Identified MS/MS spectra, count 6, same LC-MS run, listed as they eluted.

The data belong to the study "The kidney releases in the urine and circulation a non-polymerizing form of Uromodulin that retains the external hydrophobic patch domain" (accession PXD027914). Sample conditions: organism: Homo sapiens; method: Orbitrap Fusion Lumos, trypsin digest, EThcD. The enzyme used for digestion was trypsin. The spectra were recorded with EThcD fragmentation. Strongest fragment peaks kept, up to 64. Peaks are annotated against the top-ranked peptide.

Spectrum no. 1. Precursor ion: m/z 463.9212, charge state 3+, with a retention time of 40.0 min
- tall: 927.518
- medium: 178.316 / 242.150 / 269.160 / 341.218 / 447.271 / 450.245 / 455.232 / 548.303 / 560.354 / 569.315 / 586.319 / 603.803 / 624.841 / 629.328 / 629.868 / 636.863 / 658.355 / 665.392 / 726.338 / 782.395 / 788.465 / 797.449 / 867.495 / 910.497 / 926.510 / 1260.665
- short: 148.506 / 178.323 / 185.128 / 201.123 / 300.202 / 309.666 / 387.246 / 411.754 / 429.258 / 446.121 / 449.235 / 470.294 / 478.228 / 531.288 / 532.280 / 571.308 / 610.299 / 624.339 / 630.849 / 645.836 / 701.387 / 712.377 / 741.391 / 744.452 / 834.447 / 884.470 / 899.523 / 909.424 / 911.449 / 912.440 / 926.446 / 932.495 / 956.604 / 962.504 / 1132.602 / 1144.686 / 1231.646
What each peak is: y6 701.387 | y9^2 532.280 | y11^2 624.339 | z4 429.258 | z8 884.470 | z11 1231.646 | c8 834.447 | c9 962.504 | c11 1132.602 | c12 1260.665
Candidate: AALAYQAQQAVQK
Estimated probability: 90%
Precursor mass error: +0.4 ppm

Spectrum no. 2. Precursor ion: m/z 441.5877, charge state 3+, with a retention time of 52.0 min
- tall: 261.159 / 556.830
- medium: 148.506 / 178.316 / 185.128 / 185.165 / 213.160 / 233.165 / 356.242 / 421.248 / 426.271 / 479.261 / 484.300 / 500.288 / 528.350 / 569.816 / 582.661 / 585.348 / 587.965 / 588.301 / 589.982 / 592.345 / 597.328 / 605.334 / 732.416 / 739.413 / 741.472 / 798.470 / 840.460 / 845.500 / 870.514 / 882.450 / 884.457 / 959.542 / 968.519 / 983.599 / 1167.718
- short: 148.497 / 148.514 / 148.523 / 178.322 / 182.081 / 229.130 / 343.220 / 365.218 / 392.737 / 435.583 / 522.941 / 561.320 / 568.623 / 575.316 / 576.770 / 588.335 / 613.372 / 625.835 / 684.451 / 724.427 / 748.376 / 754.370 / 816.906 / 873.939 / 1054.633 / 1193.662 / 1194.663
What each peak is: y9^2 569.816 | y10^2 605.334 | z3 356.242 | z4 484.300 | z5 585.348 | z6 732.416 | z7 845.500 | z8 959.542 | b2 185.128 | b5 575.316 | c3 365.218 | c4 479.261 | c5 592.345 | c6 739.413 | c7 840.460 | c8 968.519 | c10 1193.662 | p-H2O^3 435.583 | c10+i 1194.663
Candidate: IAYNLFTQKPK
Estimated probability: 95%
Precursor mass error: +1.4 ppm

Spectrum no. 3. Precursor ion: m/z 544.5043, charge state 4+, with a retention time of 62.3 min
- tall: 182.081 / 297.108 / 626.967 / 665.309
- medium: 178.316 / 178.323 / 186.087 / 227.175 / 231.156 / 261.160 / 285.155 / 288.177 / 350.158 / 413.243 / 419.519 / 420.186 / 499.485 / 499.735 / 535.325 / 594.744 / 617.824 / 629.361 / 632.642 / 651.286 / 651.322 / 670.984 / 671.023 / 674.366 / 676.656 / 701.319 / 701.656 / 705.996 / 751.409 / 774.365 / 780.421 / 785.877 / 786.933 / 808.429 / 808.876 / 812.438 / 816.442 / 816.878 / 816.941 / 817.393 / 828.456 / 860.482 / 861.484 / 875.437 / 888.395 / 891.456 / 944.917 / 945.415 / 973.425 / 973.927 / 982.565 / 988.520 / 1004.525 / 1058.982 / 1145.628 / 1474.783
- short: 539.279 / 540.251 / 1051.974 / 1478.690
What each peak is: y1 182.081 | y2 297.108 | y7 891.456 | z7 875.437 | z8 988.520 | z16^2 944.917 | z17^2 973.425 | z18^3 701.319 | b17^3 626.967 | b18^3 665.309 | c2 231.156 | c3 288.177 | c6 539.279 | c7^2 350.158 | c11^2 594.744 | c12^2 651.286 | c14^2 785.877 | c17^3 632.642 | c18^3 670.984 | internal-II 227.175 | z18^3+i 701.656 | z16^2+i 945.415 | z17^2+i 973.927
Candidate: GRGGGHC[+57.0215]MTC[+57.0215]PIIRDPIDY
Estimated probability: 99%
Precursor mass error: +2.8 ppm

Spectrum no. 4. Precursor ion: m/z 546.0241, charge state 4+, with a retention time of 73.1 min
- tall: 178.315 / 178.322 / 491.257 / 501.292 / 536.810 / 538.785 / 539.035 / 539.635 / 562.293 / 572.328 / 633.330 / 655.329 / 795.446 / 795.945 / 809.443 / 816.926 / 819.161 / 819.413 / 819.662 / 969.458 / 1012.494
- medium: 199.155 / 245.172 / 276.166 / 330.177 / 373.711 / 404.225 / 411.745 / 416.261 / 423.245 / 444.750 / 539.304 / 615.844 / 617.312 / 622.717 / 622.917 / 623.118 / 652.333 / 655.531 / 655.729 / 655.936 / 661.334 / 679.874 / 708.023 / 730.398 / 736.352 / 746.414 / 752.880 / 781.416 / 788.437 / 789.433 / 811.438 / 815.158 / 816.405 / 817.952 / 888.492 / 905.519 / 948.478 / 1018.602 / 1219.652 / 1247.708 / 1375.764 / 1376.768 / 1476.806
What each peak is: z12^2 736.352 | z16^2 969.458 | c2 245.172 | c13^2 752.880 | c14^2 816.926 | c17^2 1012.494 | c7-H 809.443
Candidate: ARELSHVFVDEGFKDFER
Estimated probability: 90%
Precursor mass error: +1.0 ppm
Probable co-eluting peptide: RLENLYVLAASQTR (3+, m/z 545.31): y2 276.166 | y3 404.225 | y4 491.257 | y5 562.293 | y6 633.330 | y7 746.414 | b7 888.492

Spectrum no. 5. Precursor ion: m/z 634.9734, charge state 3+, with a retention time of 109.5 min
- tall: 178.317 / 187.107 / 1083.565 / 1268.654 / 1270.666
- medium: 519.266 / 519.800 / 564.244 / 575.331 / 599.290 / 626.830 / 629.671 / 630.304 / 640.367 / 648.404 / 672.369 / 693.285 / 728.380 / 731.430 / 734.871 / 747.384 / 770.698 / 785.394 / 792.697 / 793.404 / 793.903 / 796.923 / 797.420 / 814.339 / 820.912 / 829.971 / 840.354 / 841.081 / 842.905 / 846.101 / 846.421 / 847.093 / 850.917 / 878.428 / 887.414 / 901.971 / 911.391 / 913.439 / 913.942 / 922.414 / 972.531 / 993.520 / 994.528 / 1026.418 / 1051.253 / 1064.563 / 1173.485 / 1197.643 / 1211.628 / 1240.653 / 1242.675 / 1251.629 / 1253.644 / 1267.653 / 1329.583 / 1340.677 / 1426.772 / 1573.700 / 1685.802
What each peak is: y13^2 793.404 | y14^2 850.917 | z5 575.331 | z6 731.430 | z8 993.520 | z9 1064.563 | z10 1211.628 | z11 1340.677 | z12^2 734.871 | z13^2 785.394 | z14^2 842.905 | z15^2 878.428 | c5 564.244 | c6 693.285 | c7 840.354 | c8 911.391 | c9 1026.418 | c10 1173.485 | c11 1329.583 | c13 1573.700 | c15^2 887.414 | z8+H 994.528 | z14+H 1685.802 | y13^2+i 793.903
Candidate: MADTQEFADFRFPLSK
Estimated probability: 99%
Precursor mass error: +0.1 ppm

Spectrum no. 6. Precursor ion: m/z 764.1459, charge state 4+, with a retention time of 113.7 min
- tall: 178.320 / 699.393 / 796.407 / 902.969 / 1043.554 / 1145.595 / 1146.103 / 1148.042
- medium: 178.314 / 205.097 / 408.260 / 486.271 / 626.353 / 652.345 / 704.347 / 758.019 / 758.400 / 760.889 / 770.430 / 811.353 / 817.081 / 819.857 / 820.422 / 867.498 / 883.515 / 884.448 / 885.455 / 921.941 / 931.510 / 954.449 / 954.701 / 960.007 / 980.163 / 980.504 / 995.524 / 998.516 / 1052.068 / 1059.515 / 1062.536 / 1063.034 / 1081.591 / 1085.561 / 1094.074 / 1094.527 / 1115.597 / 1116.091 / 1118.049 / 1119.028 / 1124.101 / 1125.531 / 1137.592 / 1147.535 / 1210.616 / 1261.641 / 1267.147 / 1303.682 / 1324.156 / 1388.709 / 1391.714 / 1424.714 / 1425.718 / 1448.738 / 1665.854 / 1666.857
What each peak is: y11^2 652.345 | z8 931.510 | z19^2 1085.561 | z24^2 1324.156 | z26^3 980.163 | c3 408.260 | c8 885.455 | c15^2 820.422 | c19^2 1062.536 | c23^2 1261.641 | c25^2 1391.714 | c26^2 1448.738 | b18-H2O^2 980.504 | c8-H 884.448 | c19^2+i 1063.034
Candidate: VYKDAPHGFAVTHAQQLNEDLLGFLNR
Estimated probability: 90%
Precursor mass error: +0.8 ppm